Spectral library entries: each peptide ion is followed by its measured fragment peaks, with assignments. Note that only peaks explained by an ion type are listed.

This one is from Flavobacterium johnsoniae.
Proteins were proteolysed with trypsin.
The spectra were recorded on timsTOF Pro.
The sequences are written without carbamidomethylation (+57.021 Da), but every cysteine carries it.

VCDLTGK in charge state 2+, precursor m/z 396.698
```
mz[693.3215]=901 "y6"
mz[675.3154]=586 "y6-H2O"
mz[533.2915]=1000 "y5"
mz[490.1990]=338 "internal CDLT"
mz[418.2653]=515 "y4"
mz[375.1337]=113 "b3"
mz[305.1811]=343 "y3"
mz[276.0652]=94 "internal CD"
```
Conf.: 99%

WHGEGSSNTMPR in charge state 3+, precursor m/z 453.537
```
mz[855.3457]=125 "b8"
mz[741.2841]=181 "b7"
mz[723.2855]=122 "b7-H2O"
mz[654.2646]=257 "b6"
mz[618.3049]=384 "y5"
mz[600.2912]=471 "y5-H2O"
mz[577.7512]=148 "y11-H2O++"
mz[567.2281]=215 "b5"
mz[504.2612]=704 "y4"
mz[486.2493]=99 "y4-H2O"
mz[403.2074]=681 "y3"
mz[324.1420]=121 "b2"
mz[296.1451]=91 "a2"
mz[272.1683]=1000 "y2"
mz[255.1442]=171 "y2-NH3"
```
Conf.: 99%

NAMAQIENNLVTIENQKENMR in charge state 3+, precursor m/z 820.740
```
mz[2275.1238]=577 "y19"
mz[2144.0774]=1000 "y18"
mz[2127.0471]=103 "y18-NH3"
mz[2073.0459]=476 "y17"
mz[1944.9877]=638 "y16"
mz[1831.8983]=344 "y15"
mz[1702.8572]=237 "y14"
mz[1262.6145]=120 "y10"
mz[1048.4816]=81 "y8"
mz[1028.4976]=33 "y17-NH3++"
mz[1028.0254]=27 "y17-H2O++"
mz[907.4485]=52 "y15-H2O++"
mz[901.4308]=41 "y7-H2O"
mz[681.3441]=59 "y11++"
mz[672.3406]=34 "y11-H2O++"
mz[629.3083]=96 "b6"
mz[516.2215]=146 "b5"
mz[499.1951]=36 "b5-NH3"
mz[498.2184]=29 "b5-H2O"
mz[471.2216]=53 "internal IENN"
mz[442.2282]=36 "internal AQIE"
mz[388.1651]=101 "b4"
mz[317.1281]=164 "b3"
mz[300.0987]=102 "b3-NH3"
```
Conf.: 99%

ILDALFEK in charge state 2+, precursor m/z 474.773
```
mz[835.4530]=750 "y7"
mz[722.3734]=1000 "y6"
mz[704.3534]=18 "y6-H2O"
mz[607.3445]=333 "y5"
mz[461.2394]=53 "internal ALFE"
mz[447.2259]=70 "internal DALF"
mz[423.2268]=124 "y3"
mz[413.2365]=42 "b4"
mz[342.2022]=36 "b3"
mz[300.1552]=112 "internal LDA"
mz[276.1520]=89 "y2"
```
Conf.: 99%